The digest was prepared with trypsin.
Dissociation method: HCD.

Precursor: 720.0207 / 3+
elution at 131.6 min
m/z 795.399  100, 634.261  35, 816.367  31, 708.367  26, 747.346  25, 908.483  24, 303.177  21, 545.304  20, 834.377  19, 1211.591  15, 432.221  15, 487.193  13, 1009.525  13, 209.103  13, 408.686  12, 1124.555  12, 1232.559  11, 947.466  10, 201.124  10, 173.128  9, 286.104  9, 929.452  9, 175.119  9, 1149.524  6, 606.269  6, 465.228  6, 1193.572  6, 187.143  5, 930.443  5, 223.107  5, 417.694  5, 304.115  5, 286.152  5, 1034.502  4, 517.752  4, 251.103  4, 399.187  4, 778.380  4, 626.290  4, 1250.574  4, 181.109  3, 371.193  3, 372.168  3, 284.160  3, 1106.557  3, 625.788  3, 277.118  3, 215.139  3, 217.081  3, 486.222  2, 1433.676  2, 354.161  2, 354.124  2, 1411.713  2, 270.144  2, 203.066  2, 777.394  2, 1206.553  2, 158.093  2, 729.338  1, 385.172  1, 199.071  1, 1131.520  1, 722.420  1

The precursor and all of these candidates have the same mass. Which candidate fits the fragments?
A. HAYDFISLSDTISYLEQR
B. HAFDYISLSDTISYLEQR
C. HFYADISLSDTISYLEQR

A fits best. The matched b and y ions number 24 for A, 22 for B and 21 for C.

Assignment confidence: 0.99
Peak assignments:
175.119 → y1
303.177 → y2
432.221 → y3
545.304 → y4
708.367 → y5
795.399 → y6
908.483 → y7
1009.525 → y8
1124.555 → y9
1211.591 → y10
1411.713 → y12
209.103 → b2
372.168 → b3
487.193 → b4
634.261 → b5
747.346 → b6
834.377 → b7
417.694 → b7++
947.466 → b8
1034.502 → b9
517.752 → b9++
1149.524 → b10
1250.574 → b11
625.788 → b11++
158.093 → y1-NH3
286.152 → y2-NH3
777.394 → y6-H2O
778.380 → y6-NH3
1106.557 → y9-H2O
1193.572 → y10-H2O
354.161 → b3-H2O
729.338 → b6-H2O
816.367 → b7-H2O
408.686 → b7-H2O++
929.452 → b8-H2O
465.228 → b8-H2O++
1131.520 → b10-H2O
1232.559 → b11-H2O
181.109 → a2
606.269 → a5
173.128 → internal-IS-CO
187.143 → internal-TI-CO
199.071 → internal-DT-H2O
201.124 → internal-IS
203.066 → internal-SD
215.139 → internal-TI
217.081 → internal-DT
223.107 → internal-SY-CO
251.103 → internal-SY
286.104 → internal-SDT-H2O
304.115 → internal-SDT
371.193 → internal-LEQ
626.290 → b11++ isotope